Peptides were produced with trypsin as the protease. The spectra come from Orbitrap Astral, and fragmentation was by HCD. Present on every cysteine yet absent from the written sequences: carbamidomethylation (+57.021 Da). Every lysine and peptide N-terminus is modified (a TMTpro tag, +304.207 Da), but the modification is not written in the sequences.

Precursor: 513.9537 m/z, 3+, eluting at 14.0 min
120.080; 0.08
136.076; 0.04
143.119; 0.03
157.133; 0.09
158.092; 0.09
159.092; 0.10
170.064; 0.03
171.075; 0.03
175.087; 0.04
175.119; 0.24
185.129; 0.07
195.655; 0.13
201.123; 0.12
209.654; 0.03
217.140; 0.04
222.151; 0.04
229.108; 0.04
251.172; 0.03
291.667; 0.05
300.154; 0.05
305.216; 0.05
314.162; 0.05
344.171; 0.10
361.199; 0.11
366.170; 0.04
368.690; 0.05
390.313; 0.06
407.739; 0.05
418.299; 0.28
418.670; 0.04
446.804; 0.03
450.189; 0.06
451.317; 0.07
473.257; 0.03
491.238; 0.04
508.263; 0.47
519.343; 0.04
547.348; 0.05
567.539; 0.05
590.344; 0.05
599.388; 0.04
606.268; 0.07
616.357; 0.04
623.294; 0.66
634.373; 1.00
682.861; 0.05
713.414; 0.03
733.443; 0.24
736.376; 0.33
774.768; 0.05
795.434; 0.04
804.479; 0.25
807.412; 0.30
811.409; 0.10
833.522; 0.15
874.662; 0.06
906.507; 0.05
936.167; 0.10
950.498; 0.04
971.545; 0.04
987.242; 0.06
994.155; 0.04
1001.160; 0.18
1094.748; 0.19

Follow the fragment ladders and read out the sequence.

The 3+ precursor ion, m/z 513.9537, has neutral mass 1538.839 Da.

Reading from the C-terminal end, the y series starts at water plus a proton (19.018):
y1 175.119: +156.101 = R
y2 361.199: +186.080 = W
y3 508.263: +147.064 = F
y4 623.294: +115.031 = D
y5 736.376: +113.082 = L/I
y6 807.412: +71.036 = A
How far from the last y ion to MH+? 732.43 = an open gap

b series from the N-terminal end, starting value H+ (1.007):
b1 418.299: +417.292 = L/I with the terminal +304.21
b2 519.343: +101.044 = T
b3 634.373: +115.030 = D
b4 733.443: +99.070 = V
b5 804.479: +71.036 = A

The matching peptide is ITDVALDFWR; 1538.842 Da is its calculated mass. Caveat: nothing in these steps tells L from I.

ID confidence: firm, 99%
Peak annotations:
* 634.37 = b3+
* 623.29 = y4+
* 508.26 = y3+
* 736.38 = y5+
* 807.41 = y6+
* 418.30 = b1+
* 804.48 = b5+
* 175.12 = y1+
* 733.44 = b4+
* 361.20 = y2+
* 159.09 = imm. W
* 344.17 = y2-NH3+
* 157.13 = internal AL-CO
* 158.09 = y1-NH3+
* 120.08 = imm. F
* 606.27 = y4-NH3+
* 185.13 = internal AL
* 305.22 = intact tag
* 300.15 = internal ALD
* 368.69 = y5++
* 519.34 = b2+
* 616.36 = b3-H2O+
* 491.24 = y3-NH3+